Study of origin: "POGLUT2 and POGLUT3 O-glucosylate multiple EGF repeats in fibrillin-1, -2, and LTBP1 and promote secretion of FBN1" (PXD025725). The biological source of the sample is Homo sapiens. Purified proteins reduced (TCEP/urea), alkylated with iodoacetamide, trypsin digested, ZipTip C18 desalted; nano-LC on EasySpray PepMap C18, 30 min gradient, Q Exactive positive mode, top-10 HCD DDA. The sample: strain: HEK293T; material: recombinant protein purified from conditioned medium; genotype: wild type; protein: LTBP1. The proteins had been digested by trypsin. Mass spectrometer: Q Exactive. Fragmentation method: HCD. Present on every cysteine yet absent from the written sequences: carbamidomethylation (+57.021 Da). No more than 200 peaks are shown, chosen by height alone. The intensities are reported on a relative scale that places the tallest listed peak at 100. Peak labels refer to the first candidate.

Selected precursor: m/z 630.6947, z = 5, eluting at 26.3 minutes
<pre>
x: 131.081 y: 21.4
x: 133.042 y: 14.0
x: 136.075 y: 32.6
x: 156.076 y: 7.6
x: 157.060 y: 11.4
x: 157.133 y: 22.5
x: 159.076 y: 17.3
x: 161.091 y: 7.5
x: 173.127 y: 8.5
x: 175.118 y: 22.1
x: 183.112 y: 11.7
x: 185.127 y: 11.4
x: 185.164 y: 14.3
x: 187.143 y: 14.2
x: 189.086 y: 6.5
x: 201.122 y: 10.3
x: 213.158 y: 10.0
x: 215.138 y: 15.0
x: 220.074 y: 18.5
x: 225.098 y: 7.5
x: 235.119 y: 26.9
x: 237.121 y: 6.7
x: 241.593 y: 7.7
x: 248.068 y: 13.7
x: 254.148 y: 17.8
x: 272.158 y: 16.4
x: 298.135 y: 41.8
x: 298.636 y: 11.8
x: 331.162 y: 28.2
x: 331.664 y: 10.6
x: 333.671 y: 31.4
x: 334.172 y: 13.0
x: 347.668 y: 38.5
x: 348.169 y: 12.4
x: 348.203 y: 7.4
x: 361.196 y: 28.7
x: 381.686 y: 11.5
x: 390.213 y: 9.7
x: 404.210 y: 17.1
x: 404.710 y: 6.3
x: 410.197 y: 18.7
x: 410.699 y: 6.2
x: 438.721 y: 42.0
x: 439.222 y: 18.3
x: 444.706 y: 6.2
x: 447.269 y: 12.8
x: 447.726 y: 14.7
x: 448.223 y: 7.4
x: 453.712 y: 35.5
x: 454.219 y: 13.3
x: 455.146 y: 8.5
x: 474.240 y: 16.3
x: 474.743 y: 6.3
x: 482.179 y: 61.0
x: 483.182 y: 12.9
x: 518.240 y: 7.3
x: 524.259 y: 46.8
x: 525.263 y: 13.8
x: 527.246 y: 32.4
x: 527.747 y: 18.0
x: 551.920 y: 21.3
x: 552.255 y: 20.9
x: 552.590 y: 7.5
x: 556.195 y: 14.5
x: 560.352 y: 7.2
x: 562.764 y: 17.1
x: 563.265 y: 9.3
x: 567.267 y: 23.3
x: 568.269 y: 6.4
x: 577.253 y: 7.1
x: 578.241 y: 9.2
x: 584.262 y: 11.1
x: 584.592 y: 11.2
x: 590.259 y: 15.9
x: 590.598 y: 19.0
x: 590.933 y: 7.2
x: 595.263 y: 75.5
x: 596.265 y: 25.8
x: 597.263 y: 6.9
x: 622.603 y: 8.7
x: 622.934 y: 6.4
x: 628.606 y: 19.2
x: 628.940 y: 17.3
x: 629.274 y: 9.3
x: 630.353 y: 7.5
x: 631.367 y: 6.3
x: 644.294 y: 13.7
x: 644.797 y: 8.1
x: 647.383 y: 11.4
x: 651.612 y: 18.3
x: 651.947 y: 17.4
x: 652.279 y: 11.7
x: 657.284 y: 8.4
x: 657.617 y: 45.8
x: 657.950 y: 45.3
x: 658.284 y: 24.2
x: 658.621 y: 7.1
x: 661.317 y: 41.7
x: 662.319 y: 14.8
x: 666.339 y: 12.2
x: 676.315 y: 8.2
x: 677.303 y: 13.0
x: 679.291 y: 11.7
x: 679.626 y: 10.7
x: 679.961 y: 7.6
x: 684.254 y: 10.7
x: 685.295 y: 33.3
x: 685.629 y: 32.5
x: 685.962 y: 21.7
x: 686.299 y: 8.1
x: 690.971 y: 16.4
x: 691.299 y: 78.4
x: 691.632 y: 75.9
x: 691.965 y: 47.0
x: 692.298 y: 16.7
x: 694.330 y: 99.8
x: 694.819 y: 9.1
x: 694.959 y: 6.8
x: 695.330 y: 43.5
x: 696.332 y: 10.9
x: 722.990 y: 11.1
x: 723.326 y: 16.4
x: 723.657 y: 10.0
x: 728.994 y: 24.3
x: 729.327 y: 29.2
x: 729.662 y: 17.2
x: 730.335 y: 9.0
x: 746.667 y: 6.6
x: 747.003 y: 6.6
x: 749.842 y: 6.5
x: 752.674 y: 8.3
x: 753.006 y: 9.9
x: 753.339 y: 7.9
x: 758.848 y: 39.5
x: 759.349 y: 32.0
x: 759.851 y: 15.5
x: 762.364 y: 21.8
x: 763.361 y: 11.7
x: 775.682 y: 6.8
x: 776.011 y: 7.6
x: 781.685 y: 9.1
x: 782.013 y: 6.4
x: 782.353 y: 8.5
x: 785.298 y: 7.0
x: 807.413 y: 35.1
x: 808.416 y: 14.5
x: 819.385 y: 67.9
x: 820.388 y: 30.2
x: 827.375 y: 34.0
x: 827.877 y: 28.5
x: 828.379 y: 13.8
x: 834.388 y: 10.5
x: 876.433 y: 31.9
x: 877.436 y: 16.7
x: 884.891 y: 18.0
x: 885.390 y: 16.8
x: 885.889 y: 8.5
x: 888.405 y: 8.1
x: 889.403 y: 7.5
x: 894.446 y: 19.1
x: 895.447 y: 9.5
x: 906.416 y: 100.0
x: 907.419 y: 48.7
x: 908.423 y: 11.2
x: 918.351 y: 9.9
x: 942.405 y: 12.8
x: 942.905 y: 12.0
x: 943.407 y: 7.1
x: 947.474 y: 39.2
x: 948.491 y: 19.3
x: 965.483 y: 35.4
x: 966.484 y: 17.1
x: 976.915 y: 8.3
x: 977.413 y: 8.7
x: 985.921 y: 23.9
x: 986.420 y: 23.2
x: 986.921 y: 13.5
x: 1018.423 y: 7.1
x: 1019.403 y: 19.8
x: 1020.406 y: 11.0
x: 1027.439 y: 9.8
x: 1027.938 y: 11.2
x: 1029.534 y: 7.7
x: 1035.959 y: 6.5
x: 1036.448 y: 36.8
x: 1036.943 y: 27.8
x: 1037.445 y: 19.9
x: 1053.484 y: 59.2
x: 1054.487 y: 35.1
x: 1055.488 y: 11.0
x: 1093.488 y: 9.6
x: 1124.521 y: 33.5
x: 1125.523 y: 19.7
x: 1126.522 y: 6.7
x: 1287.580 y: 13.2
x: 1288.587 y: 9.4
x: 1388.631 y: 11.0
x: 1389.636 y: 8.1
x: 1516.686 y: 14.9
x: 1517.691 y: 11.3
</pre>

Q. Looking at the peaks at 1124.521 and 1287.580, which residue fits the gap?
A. Gap 163.059: tyrosine (Y), residue mass 163.063.

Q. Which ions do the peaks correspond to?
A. internal SA-CO 131.081, a1 133.042, imm Y 136.075, internal AL-CO 157.133, internal SA 159.076, internal TS-CO 161.091, internal LS-CO 173.127, y1 175.118, internal LS-H2O 183.112, internal AL 185.127, internal LV-CO 185.164, internal LT-CO 187.143, internal TS 189.086, internal LS 201.122, internal LV 213.158, internal LT 215.138, a2 220.074, internal PH 235.119, b4++ 241.593, b2 248.068, internal LSA-H2O 254.148, internal LSA 272.158, b5++ 298.135, b5++ iso1 298.636, y4++ 331.162, y4++ iso1 331.664, b6++ 347.668, b6++ iso1 348.169, internal PHL 348.203, y2 361.196, y5++ 381.686, b7++ 404.210, b7++ iso1 404.710, y6++ 410.197, y6++ iso1 410.699, b8-H2O++ 438.721, b8-H2O++ iso1 439.222, y7-H2O++ 444.706, internal PHLV 447.269, b8++ 447.726, y7++ 453.712, b9-H2O++ 474.240, b9-H2O++ iso1 474.743, b4 482.179, b4 iso1 483.182, y8-H2O++ 518.240, y3 524.259, y3 iso1 525.263, y8++ 527.246, y8++ iso1 527.747, y14+++ 551.920, y14+++ iso1 552.255, y14+++ iso2 552.590, internal PHLVL 560.352, y9++ 562.764, y9++ iso1 563.265, a5 567.267, a5 iso1 568.269, b5-H2O 577.253, y15+++ 590.259, y15+++ iso1 590.598, y15+++ iso2 590.933, b5 595.263, b5 iso1 596.265, b5 iso2 597.263, y16+++ 628.606, y16+++ iso1 628.940, y16+++ iso2 629.274, y10++ 644.294, y10++ iso1 644.797, internal PHLVLS 647.383, y17+++ 657.617, y17+++ iso1 657.950, y17+++ iso2 658.284, y17+++ iso3 658.621, y4 661.317, y4 iso1 662.319, a6 666.339, b6-H2O 676.315, y18+++ 691.299, y18+++ iso1 691.632, y18+++ iso2 691.965, y18+++ iso3 692.298, b6 694.330, y11++ 694.819, b6 iso1 695.330, b6 iso2 696.332, y19+++ 728.994, y19+++ iso1 729.327, y19+++ iso2 729.662, y13-H2O++ 749.842, y20+++ 752.674, y20+++ iso1 753.006, y20+++ iso2 753.339, y13++ 758.848, y13++ iso1 759.349, y13++ iso2 759.851, y5 762.364, y5 iso1 763.361, y21+++ 781.685, y21+++ iso1 782.013, y21+++ iso2 782.353, b7 807.413, b7 iso1 808.416, y6 819.385, y6 iso1 820.388, y14++ 827.375, y14++ iso1 827.877, y14++ iso2 828.379, b8-H2O 876.433, b8-H2O iso1 877.436, y15++ 884.891, y15++ iso1 885.390, y15++ iso2 885.889, y7-H2O 888.405, y7-H2O iso1 889.403, b8 894.446, b8 iso1 895.447, y7 906.416, y7 iso1 907.419, y7 iso2 908.423, y16++ 942.405, y16++ iso1 942.905, y16++ iso2 943.407, b9-H2O 947.474, b9 965.483, b9 iso1 966.484, y17-H2O++ 976.915, y17-H2O++ iso1 977.413, y17++ 985.921, y17++ iso1 986.420, y17++ iso2 986.921, y18-H2O++ 1027.439, y18-H2O++ iso1 1027.938, y18++ 1036.448, y18++ iso1 1036.943, y18++ iso2 1037.445, y8 1053.484, y8 iso1 1054.487, y8 iso2 1055.488, y9 1124.521, y9 iso1 1125.523, y9 iso2 1126.522, y10 1287.580, y10 iso1 1288.587, y11 1388.631, y11 iso1 1389.636, y13 1516.686, y13 iso1 1517.691

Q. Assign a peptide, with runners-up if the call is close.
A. CSPHLVLSALTSDN(deam)HGATYAFSGTHYWR, probability 0.98

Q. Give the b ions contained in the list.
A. b2, b4, b5, b6, b7, b8 and b9.

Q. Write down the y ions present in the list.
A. y1, y2, y3, y4, y5, y6, y7, y8, y9, y10, y11, y13, y14, y15, y16, y17, y18, y19, y20 and y21.

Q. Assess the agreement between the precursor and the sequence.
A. The calculated m/z equals 630.6965; accordingly, the error equals -2.9 ppm.

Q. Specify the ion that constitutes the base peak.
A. Ion: y7. m/z: 906.416. Corresponds to the last 7 residues (SGTHYWR), charge 1+.